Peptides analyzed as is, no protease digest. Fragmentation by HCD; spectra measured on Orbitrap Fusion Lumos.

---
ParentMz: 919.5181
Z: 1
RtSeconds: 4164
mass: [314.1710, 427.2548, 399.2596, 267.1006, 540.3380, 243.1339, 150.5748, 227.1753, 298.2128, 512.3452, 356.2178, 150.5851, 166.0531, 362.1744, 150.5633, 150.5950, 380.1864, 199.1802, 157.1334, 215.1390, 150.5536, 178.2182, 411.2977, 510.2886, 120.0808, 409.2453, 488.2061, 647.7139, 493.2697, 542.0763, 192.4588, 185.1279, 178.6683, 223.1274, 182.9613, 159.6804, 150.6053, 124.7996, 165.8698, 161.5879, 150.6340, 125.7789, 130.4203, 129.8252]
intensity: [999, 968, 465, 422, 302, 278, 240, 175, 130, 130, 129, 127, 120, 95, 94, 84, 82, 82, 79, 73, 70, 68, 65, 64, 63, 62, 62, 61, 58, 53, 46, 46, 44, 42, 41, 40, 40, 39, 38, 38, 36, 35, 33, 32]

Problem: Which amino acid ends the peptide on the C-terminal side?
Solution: Methionine [M].

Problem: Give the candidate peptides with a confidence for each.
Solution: IEAIIITM[Oxidation]
Posterior probability: 99%

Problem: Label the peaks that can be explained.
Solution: 166.05 (y1), 267.10 (y2), 380.19 (y3), 493.27 (y4), 243.13 (b2), 314.17 (b3), 427.25 (b4), 540.34 (b5), 362.17 (y3-18), 409.25 (b4-18), 215.14 (a2), 399.26 (a4), 512.35 (a5), 157.13 (internal-AI-28), 185.13 (internal-AI), 199.18 (internal-II-28), 227.18 (internal-II), 298.21 (internal-AII), 411.30 (internal-AIII)